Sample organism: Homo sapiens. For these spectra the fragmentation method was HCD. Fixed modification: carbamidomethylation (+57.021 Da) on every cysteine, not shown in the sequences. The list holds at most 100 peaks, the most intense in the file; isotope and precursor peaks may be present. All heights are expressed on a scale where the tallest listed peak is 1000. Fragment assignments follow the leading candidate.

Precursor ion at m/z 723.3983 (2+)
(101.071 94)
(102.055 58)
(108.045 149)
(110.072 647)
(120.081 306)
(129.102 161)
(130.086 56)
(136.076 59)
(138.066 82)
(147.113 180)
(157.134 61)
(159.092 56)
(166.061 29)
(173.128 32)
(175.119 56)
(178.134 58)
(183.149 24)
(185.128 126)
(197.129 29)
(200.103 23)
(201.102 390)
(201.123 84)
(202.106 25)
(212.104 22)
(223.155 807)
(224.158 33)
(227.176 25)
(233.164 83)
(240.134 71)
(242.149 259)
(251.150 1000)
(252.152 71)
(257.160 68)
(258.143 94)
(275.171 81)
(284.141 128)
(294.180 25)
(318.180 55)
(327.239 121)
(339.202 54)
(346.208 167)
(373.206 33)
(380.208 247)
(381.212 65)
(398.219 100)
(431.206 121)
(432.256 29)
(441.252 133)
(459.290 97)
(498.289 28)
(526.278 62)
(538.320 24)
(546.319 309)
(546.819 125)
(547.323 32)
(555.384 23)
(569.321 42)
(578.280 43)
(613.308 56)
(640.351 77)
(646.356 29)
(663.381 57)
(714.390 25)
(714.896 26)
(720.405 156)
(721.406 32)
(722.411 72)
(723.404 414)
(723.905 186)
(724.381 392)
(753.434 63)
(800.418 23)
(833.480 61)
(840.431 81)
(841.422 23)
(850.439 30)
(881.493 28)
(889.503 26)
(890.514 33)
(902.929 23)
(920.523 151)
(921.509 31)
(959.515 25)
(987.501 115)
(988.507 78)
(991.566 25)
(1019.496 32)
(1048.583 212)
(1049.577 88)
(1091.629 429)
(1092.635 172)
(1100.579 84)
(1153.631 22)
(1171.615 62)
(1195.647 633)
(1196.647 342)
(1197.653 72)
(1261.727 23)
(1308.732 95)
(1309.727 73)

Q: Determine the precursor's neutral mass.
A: The value is 1444.782 Da, the product of (m/z − 1.00728) and 2.

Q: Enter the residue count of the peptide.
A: It has 14 residues.

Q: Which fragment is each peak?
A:
147.11	y1 +K
275.17	y2 +Q
346.21	y3 +A
459.29	y4 +L
663.38	y6 +GF
720.41	y7 +G
833.48	y8 +L
920.52	y9 +S
991.57	y10 +A
1048.58	y11 +G
1195.65	y12 +F
1308.73	y13 +L
251.15	b2 +HL
398.22	b3 +F
526.28	b5 +GA
613.31	b6 +S
840.43	b9 +LGG
987.50	b10 +F
1100.58	b11 +L
1171.62	b12 +A
129.10	y1-H2O
130.09	y1-NH3
257.16	y2-H2O
258.14	y2-NH3
646.36	y6-NH3
380.21	b3-H2O
1153.63	b12-H2O
223.16	a2
959.52	a10
714.39	precursor-H2O^2+
714.90	precursor-NH3^2+
157.13	int(LA-CO)
173.13	int(SL-CO)
185.13	int(LA)
200.10	int(AQ)
201.12	int(SL)
318.18	int(LFG)
101.07	immonium Q
110.07	immonium H
120.08	immonium F
224.16	a2 iso1
252.15	b2 iso1
381.21	b3-H2O iso1
721.41	y7 iso1
988.51	b10 iso1
1049.58	y11 iso1
1196.65	y12 iso1
1197.65	y12 iso2
1309.73	y13 iso1

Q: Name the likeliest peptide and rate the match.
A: HLFGASLGGFLAQK
Est. probability: 0.99

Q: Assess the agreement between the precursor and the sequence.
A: The deviation from the calculated m/z of 723.3986 is -0.4 ppm.

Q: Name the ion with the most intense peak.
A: The peak at m/z 251.150 comes from b2, that is, the first 2 residues (HL), charge 1+.

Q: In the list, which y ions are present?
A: y1, y2, y3, y4, y6, y7, y8, y9, y10, y11, y12 and y13.